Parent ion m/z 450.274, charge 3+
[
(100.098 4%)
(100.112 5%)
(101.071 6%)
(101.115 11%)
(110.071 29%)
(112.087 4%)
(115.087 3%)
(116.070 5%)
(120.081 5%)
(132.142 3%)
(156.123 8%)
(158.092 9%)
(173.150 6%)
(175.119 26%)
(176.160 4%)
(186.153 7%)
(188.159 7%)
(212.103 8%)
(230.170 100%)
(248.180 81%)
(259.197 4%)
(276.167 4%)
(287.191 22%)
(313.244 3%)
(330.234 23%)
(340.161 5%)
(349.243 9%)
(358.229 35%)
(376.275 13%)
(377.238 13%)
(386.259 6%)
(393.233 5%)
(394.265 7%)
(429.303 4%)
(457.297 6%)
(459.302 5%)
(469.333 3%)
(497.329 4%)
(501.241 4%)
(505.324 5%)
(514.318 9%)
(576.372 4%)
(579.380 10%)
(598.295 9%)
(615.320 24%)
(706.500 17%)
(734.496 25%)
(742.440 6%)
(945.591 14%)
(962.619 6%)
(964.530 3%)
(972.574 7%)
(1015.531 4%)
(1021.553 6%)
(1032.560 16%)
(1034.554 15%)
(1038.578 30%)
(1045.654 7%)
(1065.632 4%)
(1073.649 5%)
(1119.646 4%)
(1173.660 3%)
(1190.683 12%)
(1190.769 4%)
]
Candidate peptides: {"(tmt)-FK(tmt)PNQTR": "99%"}
Molecular formula: C55[13C]8H103N15[15N]2O15
Theoretical neutral mass: 1347.8029 Da
Explained intensity: 39%
Cleavages seen: 5 of 6
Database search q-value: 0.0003
Observed mass: 1347.800 Da
Fragment ions: 101.071 immonium Q, 112.087 immonium R-NH3, 120.081 immonium F, 158.092 y1-NH3, 175.119 y1, 230.170 cleaved tag, 276.167 y2, 340.161 internal PNQ, 349.243 a1, 377.238 b1, 501.241 y4-NH3, 598.295 y5-NH3, 615.320 y5, 706.500 a2, 734.496 b2, 945.591 b4, 972.574 y6, 1045.654 a5, 1073.649 b5

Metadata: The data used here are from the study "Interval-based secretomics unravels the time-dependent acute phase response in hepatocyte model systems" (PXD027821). This sample is of Homo sapiens origin. Experimental condition: material: secretome (cell culture supernatant). The proteins were cleaved with trypsin. Instrument: Q Exactive.